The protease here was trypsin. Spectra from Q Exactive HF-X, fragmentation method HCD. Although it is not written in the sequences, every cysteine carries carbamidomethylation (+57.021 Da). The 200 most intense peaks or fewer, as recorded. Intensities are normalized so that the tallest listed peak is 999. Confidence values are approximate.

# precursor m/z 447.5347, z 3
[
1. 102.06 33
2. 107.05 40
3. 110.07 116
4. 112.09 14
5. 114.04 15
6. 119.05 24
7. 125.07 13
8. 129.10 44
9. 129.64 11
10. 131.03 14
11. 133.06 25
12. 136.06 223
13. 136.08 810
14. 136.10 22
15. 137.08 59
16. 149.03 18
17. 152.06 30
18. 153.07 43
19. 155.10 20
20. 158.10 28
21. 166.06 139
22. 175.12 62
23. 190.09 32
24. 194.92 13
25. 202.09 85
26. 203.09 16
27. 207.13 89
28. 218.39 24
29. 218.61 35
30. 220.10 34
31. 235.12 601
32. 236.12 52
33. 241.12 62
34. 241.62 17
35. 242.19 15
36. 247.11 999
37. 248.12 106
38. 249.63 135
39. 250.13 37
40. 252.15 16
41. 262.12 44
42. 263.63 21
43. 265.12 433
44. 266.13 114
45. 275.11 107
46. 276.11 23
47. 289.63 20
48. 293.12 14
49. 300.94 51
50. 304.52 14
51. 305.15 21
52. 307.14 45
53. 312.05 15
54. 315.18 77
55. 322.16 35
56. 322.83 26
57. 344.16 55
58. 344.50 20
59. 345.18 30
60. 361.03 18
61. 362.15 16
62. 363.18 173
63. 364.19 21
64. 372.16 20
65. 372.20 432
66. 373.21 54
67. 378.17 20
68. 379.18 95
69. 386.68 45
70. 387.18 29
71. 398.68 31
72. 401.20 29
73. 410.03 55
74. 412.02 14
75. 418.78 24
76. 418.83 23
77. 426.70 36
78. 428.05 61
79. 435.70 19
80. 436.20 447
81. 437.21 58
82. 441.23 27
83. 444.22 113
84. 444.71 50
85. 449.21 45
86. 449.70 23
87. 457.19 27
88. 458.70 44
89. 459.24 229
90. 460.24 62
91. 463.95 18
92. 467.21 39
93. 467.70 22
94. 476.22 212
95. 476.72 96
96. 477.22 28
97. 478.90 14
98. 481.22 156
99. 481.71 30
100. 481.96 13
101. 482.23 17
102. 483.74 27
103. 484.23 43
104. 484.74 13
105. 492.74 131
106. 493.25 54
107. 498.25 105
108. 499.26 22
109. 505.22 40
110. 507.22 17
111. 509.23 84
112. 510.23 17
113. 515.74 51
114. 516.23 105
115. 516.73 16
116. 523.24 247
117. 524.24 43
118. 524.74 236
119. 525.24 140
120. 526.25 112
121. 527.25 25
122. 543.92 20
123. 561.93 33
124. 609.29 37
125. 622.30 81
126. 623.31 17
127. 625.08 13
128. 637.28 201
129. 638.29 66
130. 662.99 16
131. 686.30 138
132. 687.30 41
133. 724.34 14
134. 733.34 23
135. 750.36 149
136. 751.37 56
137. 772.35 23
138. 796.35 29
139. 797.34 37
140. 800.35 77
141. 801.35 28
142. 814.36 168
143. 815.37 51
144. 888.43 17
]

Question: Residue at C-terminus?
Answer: Arginine (R).

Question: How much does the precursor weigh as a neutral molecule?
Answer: (m/z − 1.00728) × 3 = 1339.582 Da.

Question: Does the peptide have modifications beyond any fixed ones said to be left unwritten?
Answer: Yes. Modification entry: oxidation on M10.

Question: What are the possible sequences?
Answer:
1. EYPHQYSGGM[+15.9949]R | very high, 99%

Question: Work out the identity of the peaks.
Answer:
* 175.12 = y1 +R
* 322.16 = y2 +M[+15.9949]
* 379.18 = y3 +G
* 190.09 = y3 2+
* 436.20 = y4 +G
* 218.61 = y4 2+
* 523.24 = y5 +S
* 262.12 = y5 2+
* 686.30 = y6 +Y
* 814.36 = y7 +Q
* 476.22 = y8 2+ +H
* 524.74 = y9 2+ +P
* 293.12 = b2 +EY
* 481.71 = b8 2+
* 158.10 = y1-NH3
* 153.07 = y2-NH3 2+
* 315.18 = y3-CH4SO
* 372.20 = y4-CH4SO
* 459.24 = y5-CH4SO
* 505.22 = y5-H2O
* 622.30 = y6-CH4SO
* 750.36 = y7-CH4SO
* 796.35 = y7-H2O
* 797.34 = y7-NH3
* 398.68 = y7-H2O 2+
* 444.22 = y8-CH4SO 2+
* 467.21 = y8-H2O 2+
* 467.70 = y8-NH3 2+
* 492.74 = y9-CH4SO 2+
* 515.74 = y9-H2O 2+
* 516.23 = y9-NH3 2+
* 275.11 = b2-H2O
* 372.16 = b3-H2O
* 509.23 = b4-H2O
* 637.28 = b5-H2O
* 800.35 = b6-H2O
* 102.06 = a1
* 265.12 = a2
* 207.13 = int. PH-CO
* 235.12 = int. PH
* 266.13 = int. HQ
* 363.18 = int. PHQ
* 526.25 = int. YPHQ
* 110.07 = imm H
* 112.09 = imm R-NH3
* 136.08 = imm Y
* 137.08 = imm Y 13C
* 236.12 = int. PH 13C
* 276.11 = b2-H2O 13C
* 364.19 = int. PHQ 13C
* 373.21 = y4-CH4SO 13C
* 437.21 = y4 13C
* 444.71 = y8-CH4SO 2+ 13C
* 460.24 = y5-CH4SO 13C
* 476.72 = y8 2+ 13C
* 477.22 = y8 2+ 13C2
* 493.25 = y9-CH4SO 2+ 13C
* 510.23 = b4-H2O 13C
* 516.73 = y9-NH3 2+ 13C
* 524.24 = y5 13C
* 525.24 = y9 2+ 13C
* 527.25 = int. YPHQ 13C
* 623.31 = y6-CH4SO 13C
* 638.29 = b5-H2O 13C
* 687.30 = y6 13C
* 751.37 = y7-CH4SO 13C
* 801.35 = b6-H2O 13C
* 815.37 = y7 13C

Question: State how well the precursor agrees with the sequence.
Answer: The m/z calculates to 447.5278, so the error is +15.4 ppm.

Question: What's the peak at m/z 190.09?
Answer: m/z 190.09 is labelled y3 2+, which refers to the last 3 residues (GMR), charge 2+.

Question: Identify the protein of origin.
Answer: ABC transporter ATP-binding protein (oppD, A0A1D2K3E4, Brochothrix thermosphacta), residues 153 to 163.

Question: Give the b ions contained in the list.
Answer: b2 and b8.